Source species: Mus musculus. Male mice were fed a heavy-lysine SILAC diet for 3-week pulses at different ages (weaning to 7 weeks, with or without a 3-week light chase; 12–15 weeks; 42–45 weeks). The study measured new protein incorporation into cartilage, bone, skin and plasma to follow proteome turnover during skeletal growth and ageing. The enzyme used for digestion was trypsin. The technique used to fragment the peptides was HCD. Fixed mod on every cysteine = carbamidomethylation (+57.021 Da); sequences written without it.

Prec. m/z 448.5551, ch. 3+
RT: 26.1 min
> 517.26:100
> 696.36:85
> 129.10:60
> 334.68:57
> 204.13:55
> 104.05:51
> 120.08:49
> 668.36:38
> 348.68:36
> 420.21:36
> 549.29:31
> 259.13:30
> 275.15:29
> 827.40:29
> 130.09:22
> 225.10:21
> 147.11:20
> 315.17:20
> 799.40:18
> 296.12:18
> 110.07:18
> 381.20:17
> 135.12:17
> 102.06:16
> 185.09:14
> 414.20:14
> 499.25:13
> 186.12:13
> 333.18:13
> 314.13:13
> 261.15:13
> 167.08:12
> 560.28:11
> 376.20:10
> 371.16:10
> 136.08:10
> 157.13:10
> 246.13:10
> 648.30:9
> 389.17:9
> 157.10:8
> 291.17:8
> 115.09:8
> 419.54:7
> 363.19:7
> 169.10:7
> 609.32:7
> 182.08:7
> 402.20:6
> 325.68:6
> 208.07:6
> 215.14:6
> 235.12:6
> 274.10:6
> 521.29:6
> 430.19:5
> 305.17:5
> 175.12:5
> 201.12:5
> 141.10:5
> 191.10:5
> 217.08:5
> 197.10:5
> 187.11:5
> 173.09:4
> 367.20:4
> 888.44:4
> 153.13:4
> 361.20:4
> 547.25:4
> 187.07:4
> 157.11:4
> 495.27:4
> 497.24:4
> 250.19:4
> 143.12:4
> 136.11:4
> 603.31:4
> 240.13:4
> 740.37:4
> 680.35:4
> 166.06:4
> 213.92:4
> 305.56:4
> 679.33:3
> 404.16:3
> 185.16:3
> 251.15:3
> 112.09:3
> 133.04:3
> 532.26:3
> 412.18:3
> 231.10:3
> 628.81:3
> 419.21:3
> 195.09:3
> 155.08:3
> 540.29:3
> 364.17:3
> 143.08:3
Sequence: SHRPAFMPSEGK
Estimated confidence: 0.99
Molecular formula: C58H90N18O17S | Calculated monoisotopic mass: 1342.6452 Da | Matched intensity: 76% | Bond coverage: 10 of 11 | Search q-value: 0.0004 | Source protein: Alpha-actinin-3 (Actn3, O88990) | Position in protein: 361-372 | Protein's organism: Mus musculus | Specificity: one end was not made by the enzyme | Residues whose order the peaks leave open: P4-A5
Assigned peaks: {"imm(E)": 102.06, "imm(M)": 104.05, "imm(H)": 110.07, "imm(R-17)": 112.09, "imm(F)": 120.08, "y1-18": 129.10, "y1-17": 130.09, "PA-28 internal": 141.10, "y1": 147.11, "PS-28 internal": 157.10, "PS-18 internal": 167.08, "PA internal": 169.10, "PS internal": 185.09, "y2-18": 186.12, "EG internal": 187.07, "y2-17": 187.11, "b3^2": 191.10, "a2": 197.10, "y2": 204.13, "SE internal": 217.08, "b2": 225.10, "y5^2": 259.13, "SEG internal": 274.10, "b5^2": 275.15, "PSE-18 internal": 296.12, "PSE internal": 314.13, "y3-18": 315.17, "y3": 333.18, "b6^2": 348.68, "b3-18": 363.19, "b3-17": 364.17, "PSEG internal": 371.16, "b3": 381.20, "y4-18": 402.20, "b7^2": 414.20, "y11^3": 419.54, "y4": 420.21, "b9-18^2": 497.24, "y5-18": 499.25, "y5": 517.26, "a5": 521.29, "b5-17": 532.26, "b5": 549.29, "y10^2": 560.28, "y11^2": 628.81, "y6": 648.30, "a6": 668.36, "b6-17": 679.33, "b6": 696.36, "a7": 799.40, "b7": 827.40}